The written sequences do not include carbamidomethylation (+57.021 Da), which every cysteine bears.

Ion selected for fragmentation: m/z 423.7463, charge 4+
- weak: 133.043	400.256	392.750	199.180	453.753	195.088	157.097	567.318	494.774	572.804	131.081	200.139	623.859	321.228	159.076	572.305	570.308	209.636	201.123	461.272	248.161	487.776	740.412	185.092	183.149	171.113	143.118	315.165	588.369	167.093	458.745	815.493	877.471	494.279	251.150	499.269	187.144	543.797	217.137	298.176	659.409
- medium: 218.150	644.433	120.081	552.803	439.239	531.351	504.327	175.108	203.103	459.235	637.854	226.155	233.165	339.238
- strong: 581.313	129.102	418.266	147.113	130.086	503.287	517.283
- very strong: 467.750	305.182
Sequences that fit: {"KPICAIGHGVAGLLSAK": "99%"}
Formula: C75H130N22O20S | Monoisotopic mass: 1690.9552 Da | Share of listed intensity explained: 76% | Bond coverage: 14 of 16 | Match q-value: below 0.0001 | Precursor neutral mass: 1690.956 Da
Interpreted peaks:
- y1-H2O, 129.102
- y1-NH3, 130.086
- SA-CO internal, 131.081
- imm C(cam), 133.043
- IG-CO internal, 143.118
- y1, 147.113
- GV internal, 157.097
- SA internal, 159.076
- GH-CO internal, 167.093
- IG internal, 171.113
- GH internal, 195.088
- y2-H2O, 200.139
- y2-NH3, 201.123
- y4^2, 209.636
- y2, 218.150
- b2, 226.155
- y3, 305.182
- b3-H2O, 321.228
- b3, 339.238
- y4-H2O, 400.256
- y4, 418.266
- b8^2, 439.239
- b9-H2O^2, 458.745
- b9-NH3^2, 459.235
- b9^2, 467.750
- b4, 499.269
- b10^2, 517.283
- y5, 531.351
- b11-H2O^2, 543.797
- b11^2, 552.803
- b5, 570.308
- b12-H2O^2, 572.305
- b12-NH3^2, 572.804
- b12^2, 581.313
- y6, 588.369
- b13^2, 637.854
- y7, 659.409
- b7, 740.412
- y9, 815.493
- b8, 877.471

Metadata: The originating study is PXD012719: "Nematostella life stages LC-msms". Sample from Nematostella vectensis. The protease used was trypsin. The peptide ions were fragmented by HCD; the mass spectrometer was Q Exactive.